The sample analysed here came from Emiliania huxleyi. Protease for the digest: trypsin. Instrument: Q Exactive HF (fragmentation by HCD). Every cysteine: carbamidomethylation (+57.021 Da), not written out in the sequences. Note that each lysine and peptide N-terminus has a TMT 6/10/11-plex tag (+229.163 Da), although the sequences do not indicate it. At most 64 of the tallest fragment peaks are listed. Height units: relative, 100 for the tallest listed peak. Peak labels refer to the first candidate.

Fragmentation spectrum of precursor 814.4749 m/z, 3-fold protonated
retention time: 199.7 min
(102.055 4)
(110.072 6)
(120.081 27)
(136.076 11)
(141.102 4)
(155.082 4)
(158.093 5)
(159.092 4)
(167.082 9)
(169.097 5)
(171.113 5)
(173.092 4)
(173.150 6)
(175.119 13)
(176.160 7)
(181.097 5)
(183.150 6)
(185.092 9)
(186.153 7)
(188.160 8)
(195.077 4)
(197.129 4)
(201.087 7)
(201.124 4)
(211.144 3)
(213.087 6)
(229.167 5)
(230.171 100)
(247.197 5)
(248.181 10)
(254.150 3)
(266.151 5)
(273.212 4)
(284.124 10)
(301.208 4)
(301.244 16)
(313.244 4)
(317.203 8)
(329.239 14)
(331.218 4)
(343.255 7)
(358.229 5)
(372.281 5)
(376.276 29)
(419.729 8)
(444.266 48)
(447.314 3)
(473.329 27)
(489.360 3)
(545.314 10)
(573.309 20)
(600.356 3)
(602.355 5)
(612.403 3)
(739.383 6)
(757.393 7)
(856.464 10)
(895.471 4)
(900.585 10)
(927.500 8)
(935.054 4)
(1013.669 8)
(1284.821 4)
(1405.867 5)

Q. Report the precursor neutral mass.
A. With 1.00728 as the proton mass, (m/z − 1.00728) × 3 = 2440.403 Da.

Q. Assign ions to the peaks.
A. 376.28 y1 +K; 473.33 y2 +P; 900.59 y6; 1013.67 y7 +L; 1284.82 y10 +ASI; 935.05 y16 2+; 329.24 b1 +V; 444.27 b2 +D; 573.31 b3 +E; 757.39 b5 +PS; 856.46 b6 +V; 927.50 b7 +A; 612.40 y3-NH3; 739.38 b5-H2O; 301.24 a1; 545.31 a3; 102.06 imm E; 230.17 tag ion

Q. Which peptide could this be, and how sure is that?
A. VDEPSVAETASILTGLRPK, high